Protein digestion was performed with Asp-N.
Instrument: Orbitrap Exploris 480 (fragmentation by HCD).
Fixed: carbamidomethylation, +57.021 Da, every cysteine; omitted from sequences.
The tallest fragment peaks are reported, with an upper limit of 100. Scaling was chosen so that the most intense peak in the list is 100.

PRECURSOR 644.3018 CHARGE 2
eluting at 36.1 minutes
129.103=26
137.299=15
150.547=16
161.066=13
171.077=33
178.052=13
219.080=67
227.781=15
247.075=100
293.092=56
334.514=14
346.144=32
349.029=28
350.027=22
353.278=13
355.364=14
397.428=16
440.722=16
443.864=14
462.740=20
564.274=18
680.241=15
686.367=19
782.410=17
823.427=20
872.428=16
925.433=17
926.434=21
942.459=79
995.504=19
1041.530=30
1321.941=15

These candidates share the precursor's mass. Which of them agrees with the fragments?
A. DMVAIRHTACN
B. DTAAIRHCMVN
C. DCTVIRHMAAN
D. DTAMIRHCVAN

Option: A; peptide: DMVAIRHTACN. b and y ions that find a matching peak: 9 for A, 1 for B, 0 for C and 0 for D.

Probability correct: 99%
Labelled peaks: 219.08 is a2 | 247.08 is b2 | 293.09 is y2 | 346.14 is b3 | 462.74 is b8++ | 686.37 is b6 | 823.43 is b7 | 925.43 is y8-NH3 | 942.46 is y8 | 995.50 is b9 | 1041.53 is y9